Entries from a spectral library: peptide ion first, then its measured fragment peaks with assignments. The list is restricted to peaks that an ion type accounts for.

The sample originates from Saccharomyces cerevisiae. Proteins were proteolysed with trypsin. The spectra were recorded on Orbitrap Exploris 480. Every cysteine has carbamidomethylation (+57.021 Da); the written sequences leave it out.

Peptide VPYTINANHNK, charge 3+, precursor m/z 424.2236
110.071: 70 immonium H
129.102: 56 y1-H2O
130.087: 25 y1-NH3
136.076: 79 immonium Y
147.113: 37 y1
169.134: 24 a2
197.129: 96 b2
233.128: 100 internal PY-CO
237.125: 24 internal YT-CO
247.107: 12 internal YT-H2O
252.109: 18 internal NH
261.124: 34 internal PY
261.157: 26 y2
265.120: 22 internal YT
344.160: 19 internal PYT-H2O
349.172: 9 y6++
362.171: 33 internal PYT
391.203: 49 y10+++
398.215: 33 y3
405.715: 9 y7++
406.214: 10 y7++ iso1
437.192: 8 internal NANH
456.240: 35 y8++
475.259: 11 internal PYTI
495.234: 9 y4-NH3
512.260: 27 y4
537.769: 25 y9++
566.271: 11 y5-NH3
577.288: 9 y10-H2O++
583.297: 24 y5
586.300: 12 y10++
680.309: 39 y6-NH3
697.340: 87 y6
793.399: 10 y7-NH3
810.425: 41 y7
894.447: 24 y8-NH3
911.466: 56 y8
1074.529: 20 y9
Certainty: high, 99%

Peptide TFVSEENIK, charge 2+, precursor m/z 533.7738
102.055: 2 immonium E
120.081: 13 immonium F
129.102: 10 y1-H2O
130.087: 3 y1-NH3
147.113: 6 y1
217.082: 2 internal SE
221.128: 100 a2
244.093: 3 internal EN
249.123: 36 b2
260.198: 3 y2
374.239: 3 y3
460.166: 8 internal SEEN
474.243: 2 y8-H2O++
503.282: 7 y4
632.325: 6 y5
719.357: 49 y6
818.424: 52 y7
965.488: 3 y8
Certainty: high, 99%

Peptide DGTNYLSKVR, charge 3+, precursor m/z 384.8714
136.076: 70 immonium Y
145.061: 16 a2
173.056: 17 b2
175.119: 48 y1
216.099: 8 internal TN
245.161: 23 y4++
274.188: 28 y2
301.704: 14 y5++
383.233: 22 y6++
402.284: 17 y3
431.743: 8 y7-NH3++
440.255: 16 y7++
482.266: 8 y8-NH3++
489.315: 100 y4
510.279: 11 y9-H2O++
585.378: 10 y5-NH3
602.395: 55 y5
765.465: 27 y6
Certainty: high, 99%

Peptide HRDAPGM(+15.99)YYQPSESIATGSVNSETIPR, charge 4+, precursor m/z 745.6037
110.071: 7 immonium H
136.076: 18 immonium Y
175.119: 13 y1
272.172: 66 y2
296.125: 11 internal PSE-H2O
314.135: 13 internal PSE
385.256: 10 y3
391.174: 14 b7++
401.166: 12 internal PSES
472.708: 30 b8++
480.231: 9 b4
486.306: 38 y4
554.239: 18 b9++
615.346: 25 y5
618.266: 95 b10++
701.314: 10 b12-H2O++
702.381: 42 y6
710.315: 11 b12++
774.831: 21 b13++
781.343: 13 b7
799.394: 23 y7-NH3
809.342: 53 b14-H2O++
816.418: 100 y7
818.341: 61 b14++
865.890: 14 b15-H2O++
866.379: 15 b15-NH3++
874.893: 14 b15++
910.408: 28 b16++
915.490: 16 y8
944.414: 12 b8
980.450: 8 b18-H2O++
980.931: 11 b18-NH3++
1002.519: 19 y9
1023.945: 22 b19-H2O++
1032.958: 13 b19++
1059.545: 39 y10
1107.471: 15 b9
1160.595: 31 y11
1213.604: 10 y12-H2O
1231.631: 20 y12
1235.532: 53 b10
Certainty: high, 98%

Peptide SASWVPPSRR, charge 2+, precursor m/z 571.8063
112.087: 5 immonium R-NH3
131.082: 5 a2
159.076: 10 b2
159.092: 42 immonium W
175.118: 24 y1
246.108: 6 b3
274.119: 13 internal SW
298.169: 6 y5-NH3++
306.683: 40 y5++
356.218: 6 y6++
373.189: 4 internal SWV
404.193: 17 a4
414.177: 24 b4-H2O
432.190: 14 b4
438.246: 19 internal PPSR
449.254: 4 y7++
492.774: 15 y8++
498.285: 3 y4-NH3
513.250: 6 b5-H2O
515.307: 9 y4
528.287: 4 y9++
562.803: 11 parent-H2O++
594.346: 12 y5-H2O
595.330: 53 y5-NH3
612.357: 100 y5
694.399: 9 y6-NH3
711.424: 13 y6
897.499: 4 y7
968.493: 8 b9
Certainty: high, 99%

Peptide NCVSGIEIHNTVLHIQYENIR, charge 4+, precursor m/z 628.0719
110.071: 100 immonium H
133.044: 21 immonium C(cam)
136.077: 17 immonium Y
175.119: 17 y1
187.107: 15 internal VS
247.085: 14 a2
258.054: 16 b2-NH3
258.144: 13 internal SGI
275.081: 57 b2
374.150: 15 b3
387.188: 21 internal SGIE
531.285: 14 y4
536.780: 21 y8++
546.292: 25 y13+++
583.985: 9 y14+++
584.321: 18 y9-H2O++
593.320: 17 y9++
664.698: 9 y16+++
665.033: 15 y16+++ iso1
683.704: 22 y17+++
684.032: 34 y17+++ iso1
694.346: 40 y5
712.713: 76 y18+++
745.729: 10 y19+++
746.067: 25 y19+++ iso1
750.402: 46 y12++
804.398: 9 y6-H2O
805.393: 11 y6-NH3
810.430: 9 y13-NH3++
818.930: 86 y13++
822.411: 77 y6
875.482: 28 y14++
931.492: 9 y15-NH3++
935.496: 70 y7
939.997: 20 y15++
940.501: 30 y15++ iso1
1068.561: 12 y18++
1072.564: 37 y8
1185.633: 17 y9
1186.629: 17 y9 iso1
1499.787: 9 y12
Certainty: high, 99%